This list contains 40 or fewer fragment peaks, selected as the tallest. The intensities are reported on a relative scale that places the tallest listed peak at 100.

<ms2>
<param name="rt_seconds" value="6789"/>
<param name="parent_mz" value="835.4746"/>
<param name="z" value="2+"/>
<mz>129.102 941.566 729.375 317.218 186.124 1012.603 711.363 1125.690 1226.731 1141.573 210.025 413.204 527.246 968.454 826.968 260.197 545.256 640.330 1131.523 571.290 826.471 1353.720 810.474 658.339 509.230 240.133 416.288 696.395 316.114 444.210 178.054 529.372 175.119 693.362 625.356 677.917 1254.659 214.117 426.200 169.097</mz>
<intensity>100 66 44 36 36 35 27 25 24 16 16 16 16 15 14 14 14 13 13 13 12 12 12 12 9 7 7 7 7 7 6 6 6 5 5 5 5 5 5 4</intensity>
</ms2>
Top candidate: EGEKTLAPSLDLVGKI
Probability correct: 0.99
Competing matches: none
Chemical formula: C74H128N18O25 | Precursor mass error: +2.9 ppm | Cleavages seen: 9 of 15 | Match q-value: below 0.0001 | Precursor neutral mass: 1668.935 Da | Stretches of unproven order: E1-E3, P8-D11, K15-I16
Fragment ions:
- 941.566: y9
- 729.375: b7
- 317.218: y3
- 186.124: internal GK
- 1012.603: y10
- 711.363: b7-H2O
- 1125.690: y11
- 1226.731: y12
- 1141.573: b11
- 413.204: internal PSLD
- 527.246: b5-H2O
- 826.968: precursor-NH3(2+)
- 260.197: y2
- 545.256: b5
- 640.330: b6-H2O
- 571.290: b11(2+)
- 826.471: precursor-H2O(2+)
- 1353.720: b13
- 658.339: b6
- 416.288: y4
- 316.114: b3
- 444.210: b4
- 529.372: y5
- 625.356: internal PSLDLV
- 677.917: y13(2+)
- 1254.659: b12
- 426.200: b4-H2O
- 169.097: internal AP

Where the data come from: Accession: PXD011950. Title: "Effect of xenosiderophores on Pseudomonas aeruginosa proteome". Sample species: Pseudomonas aeruginosa PAO1. The study asks how Pseudomonas aeruginosa changes its proteome when it senses siderophores made by other microbes (xenosiderophores). PAO1 was grown under iron starvation with or without different xenosiderophores, and cell lysates were analysed by shotgun proteomics in biological triplicates. Sample details: strain: PAO1; material: cell lysate; medium: iron-starvation medium. The sample was digested using trypsin. Spectrometer: Q Exactive.